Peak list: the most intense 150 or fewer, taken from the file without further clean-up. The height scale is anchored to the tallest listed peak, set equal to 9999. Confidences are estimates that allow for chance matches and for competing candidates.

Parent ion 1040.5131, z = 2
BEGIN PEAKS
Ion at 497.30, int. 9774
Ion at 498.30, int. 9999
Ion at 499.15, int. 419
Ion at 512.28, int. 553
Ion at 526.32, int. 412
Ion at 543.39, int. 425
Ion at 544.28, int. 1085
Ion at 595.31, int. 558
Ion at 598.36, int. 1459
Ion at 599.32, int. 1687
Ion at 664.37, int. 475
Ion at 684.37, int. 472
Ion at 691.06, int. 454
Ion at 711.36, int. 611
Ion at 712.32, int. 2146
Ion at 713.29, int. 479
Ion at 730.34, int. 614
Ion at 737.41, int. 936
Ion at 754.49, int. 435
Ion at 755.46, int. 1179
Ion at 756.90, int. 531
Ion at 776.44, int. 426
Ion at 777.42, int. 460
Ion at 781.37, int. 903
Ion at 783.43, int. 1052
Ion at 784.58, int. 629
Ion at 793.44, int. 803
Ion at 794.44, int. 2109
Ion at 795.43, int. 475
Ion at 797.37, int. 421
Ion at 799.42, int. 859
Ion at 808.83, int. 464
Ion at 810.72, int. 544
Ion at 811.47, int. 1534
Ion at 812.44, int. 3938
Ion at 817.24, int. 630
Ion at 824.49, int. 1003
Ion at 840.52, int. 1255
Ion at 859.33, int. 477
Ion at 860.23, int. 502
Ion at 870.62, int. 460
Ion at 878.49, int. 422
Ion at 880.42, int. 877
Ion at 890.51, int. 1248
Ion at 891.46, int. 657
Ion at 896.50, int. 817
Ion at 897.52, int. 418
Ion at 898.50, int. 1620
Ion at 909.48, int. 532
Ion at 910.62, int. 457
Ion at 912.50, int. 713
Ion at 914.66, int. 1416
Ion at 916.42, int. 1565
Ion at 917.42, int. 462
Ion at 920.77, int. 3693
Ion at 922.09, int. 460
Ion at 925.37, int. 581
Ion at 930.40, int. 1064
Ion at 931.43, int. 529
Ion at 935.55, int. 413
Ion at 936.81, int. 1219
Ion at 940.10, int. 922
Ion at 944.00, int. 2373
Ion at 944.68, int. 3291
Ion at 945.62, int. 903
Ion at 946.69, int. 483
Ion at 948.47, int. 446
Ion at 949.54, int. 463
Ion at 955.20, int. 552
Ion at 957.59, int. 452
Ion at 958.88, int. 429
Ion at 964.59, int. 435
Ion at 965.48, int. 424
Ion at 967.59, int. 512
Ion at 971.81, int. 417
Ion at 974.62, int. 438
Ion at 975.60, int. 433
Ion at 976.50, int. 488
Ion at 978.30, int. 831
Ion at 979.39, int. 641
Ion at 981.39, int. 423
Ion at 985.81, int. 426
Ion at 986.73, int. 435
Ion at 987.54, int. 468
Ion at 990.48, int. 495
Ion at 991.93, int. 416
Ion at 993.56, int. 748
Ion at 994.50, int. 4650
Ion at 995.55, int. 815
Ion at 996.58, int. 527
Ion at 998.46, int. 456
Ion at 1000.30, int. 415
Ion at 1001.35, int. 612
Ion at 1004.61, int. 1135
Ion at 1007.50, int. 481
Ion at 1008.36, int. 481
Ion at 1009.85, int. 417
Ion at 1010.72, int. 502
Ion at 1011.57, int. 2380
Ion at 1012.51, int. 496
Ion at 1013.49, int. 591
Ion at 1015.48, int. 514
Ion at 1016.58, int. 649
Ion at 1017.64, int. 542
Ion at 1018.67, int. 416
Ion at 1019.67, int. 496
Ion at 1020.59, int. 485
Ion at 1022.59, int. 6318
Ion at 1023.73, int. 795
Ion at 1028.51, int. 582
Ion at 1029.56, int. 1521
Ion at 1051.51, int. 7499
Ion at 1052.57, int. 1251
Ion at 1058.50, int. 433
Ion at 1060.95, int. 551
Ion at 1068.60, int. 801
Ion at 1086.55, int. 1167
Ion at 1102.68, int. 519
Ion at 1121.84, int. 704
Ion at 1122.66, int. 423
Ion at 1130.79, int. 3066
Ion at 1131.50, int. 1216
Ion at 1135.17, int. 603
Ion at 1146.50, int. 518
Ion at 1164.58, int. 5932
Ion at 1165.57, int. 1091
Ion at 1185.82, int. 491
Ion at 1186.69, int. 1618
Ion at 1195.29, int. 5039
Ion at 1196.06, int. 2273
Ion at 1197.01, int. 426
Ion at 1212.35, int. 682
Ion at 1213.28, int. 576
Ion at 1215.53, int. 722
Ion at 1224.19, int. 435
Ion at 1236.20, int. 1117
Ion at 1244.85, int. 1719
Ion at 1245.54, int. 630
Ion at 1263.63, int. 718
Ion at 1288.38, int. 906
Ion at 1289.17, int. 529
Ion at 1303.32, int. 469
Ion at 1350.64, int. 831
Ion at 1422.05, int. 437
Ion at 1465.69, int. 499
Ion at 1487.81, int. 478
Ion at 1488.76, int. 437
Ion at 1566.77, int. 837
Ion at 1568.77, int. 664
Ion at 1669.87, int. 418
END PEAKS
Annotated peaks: y5+ = 512.28; y8+ +GDV = 783.43; y10+ +PN = 994.50; y11+ +G = 1051.51; y12+ +L = 1164.58; y13+ +V = 1263.63; y14+ +S = 1350.64; y15+ +D = 1465.69; y16+ +T = 1566.77; b7+ = 730.34; b9+ +SV = 916.42; b10+ +L = 1029.56; b11+ +G = 1086.55; b16+ = 1568.77; b17+ +T = 1669.87; y9-NH3+ = 880.42; y10-H2O+ = 976.50; b6-NH3+ = 598.36; b7-H2O+ = 712.32; b8-H2O+ = 799.42; b9-H2O+ = 898.50; b10-H2O+ = 1011.57; b11-H2O+ = 1068.60; b7-H2O+ iso1 = 713.29; y8+ iso1 = 784.58; b9+ iso1 = 917.42; y10+ iso1 = 995.55; b10-H2O+ iso1 = 1012.51; y11+ iso1 = 1052.57; y12+ iso1 = 1165.57
Proposed peptide: LVDSVTDSVLGPNGDVTGTPH
Confidence: good
PTMs: none; Monoisotopic mass: 2079.0120 Da; Intensity explained: 27%; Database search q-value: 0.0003; Precursor neutral mass: 2079.012 Da; Cleavage: one end was not made by the enzyme; Residues the ladder does not order: L1-V5, P12-N13, G14-V16, G18-H21

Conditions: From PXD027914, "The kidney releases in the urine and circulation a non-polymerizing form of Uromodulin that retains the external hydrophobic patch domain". Organism of origin: Homo sapiens. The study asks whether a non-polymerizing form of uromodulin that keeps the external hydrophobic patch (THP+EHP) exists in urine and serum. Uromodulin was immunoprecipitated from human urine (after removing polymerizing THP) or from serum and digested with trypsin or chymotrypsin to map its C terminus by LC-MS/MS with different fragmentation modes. Protein digestion was performed with chymotrypsin. The fragments were produced by CID. Fragment m/z values are accurate only to about 0.5.